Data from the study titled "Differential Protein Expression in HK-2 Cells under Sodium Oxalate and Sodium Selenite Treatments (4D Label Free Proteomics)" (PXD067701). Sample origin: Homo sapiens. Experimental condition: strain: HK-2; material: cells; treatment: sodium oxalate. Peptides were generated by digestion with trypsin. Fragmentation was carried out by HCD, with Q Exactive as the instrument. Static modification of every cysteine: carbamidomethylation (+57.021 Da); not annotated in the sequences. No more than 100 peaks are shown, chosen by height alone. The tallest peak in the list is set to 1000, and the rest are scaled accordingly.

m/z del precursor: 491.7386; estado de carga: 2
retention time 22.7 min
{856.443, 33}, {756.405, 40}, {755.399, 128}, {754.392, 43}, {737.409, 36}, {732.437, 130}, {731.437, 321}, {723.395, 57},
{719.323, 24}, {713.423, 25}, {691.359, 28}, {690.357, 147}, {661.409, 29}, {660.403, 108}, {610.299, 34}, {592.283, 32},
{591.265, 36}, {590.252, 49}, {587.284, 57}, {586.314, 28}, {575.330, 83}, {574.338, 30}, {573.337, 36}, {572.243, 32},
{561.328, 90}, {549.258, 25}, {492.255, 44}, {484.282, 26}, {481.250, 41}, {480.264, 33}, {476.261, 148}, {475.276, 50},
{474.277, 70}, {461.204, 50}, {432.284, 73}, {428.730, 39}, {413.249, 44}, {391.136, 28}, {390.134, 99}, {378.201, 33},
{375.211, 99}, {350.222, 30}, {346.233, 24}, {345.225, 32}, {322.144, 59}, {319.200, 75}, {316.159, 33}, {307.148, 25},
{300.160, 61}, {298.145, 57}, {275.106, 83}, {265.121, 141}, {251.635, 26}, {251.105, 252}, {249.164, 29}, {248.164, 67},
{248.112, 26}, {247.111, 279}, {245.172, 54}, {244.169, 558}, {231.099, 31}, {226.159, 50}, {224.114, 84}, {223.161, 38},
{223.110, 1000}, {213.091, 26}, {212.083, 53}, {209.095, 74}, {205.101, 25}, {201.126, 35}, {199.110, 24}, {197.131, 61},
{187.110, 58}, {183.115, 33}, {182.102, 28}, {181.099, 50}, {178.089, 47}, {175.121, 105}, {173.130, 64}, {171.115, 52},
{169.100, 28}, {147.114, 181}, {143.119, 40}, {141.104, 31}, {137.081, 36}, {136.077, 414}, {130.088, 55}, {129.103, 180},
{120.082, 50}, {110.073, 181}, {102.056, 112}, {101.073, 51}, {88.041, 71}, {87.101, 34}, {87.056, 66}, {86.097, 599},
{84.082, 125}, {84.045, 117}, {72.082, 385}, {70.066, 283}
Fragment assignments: 70.066 Imm-P | 72.082 Imm-V | 84.045 Imm-E-H2O | 84.082 Imm-K-NH3 | 88.041 Imm-D | 102.056 a1+ | 129.103 y1-H2O+ | 130.088 y1-NH3+ | 136.077 Imm-Y | 137.081 Imm-Y M+1 | 147.114 y1+ | 226.159 y2-H2O+ | 244.169 y2+ | 245.172 y2+ M+1 | 265.121 a2+ | 275.106 b2-H2O+ | 375.211 y3+ | 390.134 b3-H2O+ | 391.136 b3-H2O+ M+1 | 476.261 y4+ | 575.330 y5+ | 590.252 b5-H2O+ | 690.357 y6+ | 691.359 y6+ M+1
Top hit: EYDVTMPK [firm]
Mods: none
Formula: C43H67N9O15S
Calculated mass: 981.4477 Da
Mass error: +15.2 ppm
Bond coverage: 6 of 7
From protein: Neuroblast differentiation-associated protein AHNAK (AHNAK, Q09666)
Location: 835-842
Measured neutral mass: 981.463 Da
Peptide ends: one end was not made by the enzyme
Order not fixed by the main ion series: E1-Y2